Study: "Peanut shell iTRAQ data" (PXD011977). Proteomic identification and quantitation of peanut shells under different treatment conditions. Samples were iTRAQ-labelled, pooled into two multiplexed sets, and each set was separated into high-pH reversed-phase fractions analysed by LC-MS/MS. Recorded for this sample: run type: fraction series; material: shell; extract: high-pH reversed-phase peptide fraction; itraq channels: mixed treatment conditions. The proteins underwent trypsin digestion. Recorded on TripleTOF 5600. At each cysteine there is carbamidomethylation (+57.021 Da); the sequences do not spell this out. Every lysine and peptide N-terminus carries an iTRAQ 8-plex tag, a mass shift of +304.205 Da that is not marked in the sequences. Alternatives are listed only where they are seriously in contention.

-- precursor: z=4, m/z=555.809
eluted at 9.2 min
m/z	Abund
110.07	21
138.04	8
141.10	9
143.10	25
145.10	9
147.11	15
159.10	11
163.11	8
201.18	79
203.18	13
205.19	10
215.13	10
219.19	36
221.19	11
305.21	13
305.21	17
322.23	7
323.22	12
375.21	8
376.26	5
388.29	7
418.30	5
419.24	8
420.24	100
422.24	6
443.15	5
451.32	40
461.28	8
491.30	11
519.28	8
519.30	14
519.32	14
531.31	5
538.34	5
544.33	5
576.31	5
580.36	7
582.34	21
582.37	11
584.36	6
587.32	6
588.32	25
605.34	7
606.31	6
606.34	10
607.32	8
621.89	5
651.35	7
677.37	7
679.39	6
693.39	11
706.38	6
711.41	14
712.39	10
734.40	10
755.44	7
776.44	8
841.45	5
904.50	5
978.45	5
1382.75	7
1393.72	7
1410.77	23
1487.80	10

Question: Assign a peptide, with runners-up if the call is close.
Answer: DVSQEDKVEMK
Est. probability: 99%

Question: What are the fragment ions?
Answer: y1 451.32, y3 711.41, y5^2 621.89, y6^2 679.39, b1 420.24, b2 519.30, b3 606.34, b4 734.40, b6 978.45, b7 1410.77, y3-18 693.39, b3-18 588.32, b7-17 1393.72, internal EDK 677.37, intact tag 305.21

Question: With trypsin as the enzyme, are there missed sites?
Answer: Yes, 1: after K7.

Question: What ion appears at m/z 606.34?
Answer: The signal at m/z 606.34 is annotated b3: the first 3 residues (DVS), charge 1+.

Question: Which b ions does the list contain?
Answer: b1, b2, b3, b4, b6 and b7.

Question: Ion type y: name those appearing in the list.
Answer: y1, y3, y5 and y6.